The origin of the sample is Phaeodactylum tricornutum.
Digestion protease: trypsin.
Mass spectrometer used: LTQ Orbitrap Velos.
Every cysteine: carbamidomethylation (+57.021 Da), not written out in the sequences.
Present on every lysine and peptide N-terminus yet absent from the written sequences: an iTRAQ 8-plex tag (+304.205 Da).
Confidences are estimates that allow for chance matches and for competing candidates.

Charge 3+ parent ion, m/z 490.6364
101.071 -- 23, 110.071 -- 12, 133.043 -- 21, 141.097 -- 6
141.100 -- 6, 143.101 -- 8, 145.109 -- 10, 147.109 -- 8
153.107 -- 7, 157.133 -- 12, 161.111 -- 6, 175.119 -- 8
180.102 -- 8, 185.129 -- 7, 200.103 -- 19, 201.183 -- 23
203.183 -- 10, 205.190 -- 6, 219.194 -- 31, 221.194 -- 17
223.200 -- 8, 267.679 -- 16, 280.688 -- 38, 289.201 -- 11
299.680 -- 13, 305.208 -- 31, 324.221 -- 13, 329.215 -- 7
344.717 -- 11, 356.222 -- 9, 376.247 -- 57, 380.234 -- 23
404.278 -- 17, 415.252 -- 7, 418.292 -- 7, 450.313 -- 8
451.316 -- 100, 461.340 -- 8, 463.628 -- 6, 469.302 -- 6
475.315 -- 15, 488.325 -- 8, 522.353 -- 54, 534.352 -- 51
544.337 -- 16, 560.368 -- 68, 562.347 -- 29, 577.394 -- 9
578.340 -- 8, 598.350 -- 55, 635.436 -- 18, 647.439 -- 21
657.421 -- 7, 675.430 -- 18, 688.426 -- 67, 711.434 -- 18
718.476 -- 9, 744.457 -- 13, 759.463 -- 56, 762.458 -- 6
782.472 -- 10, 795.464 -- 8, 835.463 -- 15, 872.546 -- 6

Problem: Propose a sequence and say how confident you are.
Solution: ALAQALM(ox)K
ID confidence: 99%

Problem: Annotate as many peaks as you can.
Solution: [(451.316, "y1"), (560.368, "b3"), (688.426, "b4"), (376.247, "b1"), (759.463, "b5"), (598.350, "y2"), (534.352, "y2-64"), (101.071, "immonium Q"), (647.439, "y3-64"), (711.434, "y3"), (267.679, "y2-64^2"), (299.680, "y2^2"), (324.221, "y3-64^2"), (782.472, "y4"), (718.476, "y4-64"), (356.222, "y3^2"), (461.340, "a2"), (872.546, "b6"), (469.302, "precursor-64^3")]

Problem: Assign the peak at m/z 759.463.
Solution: m/z 759.463 is b5: the first 5 residues (ALAQA), charge 1+.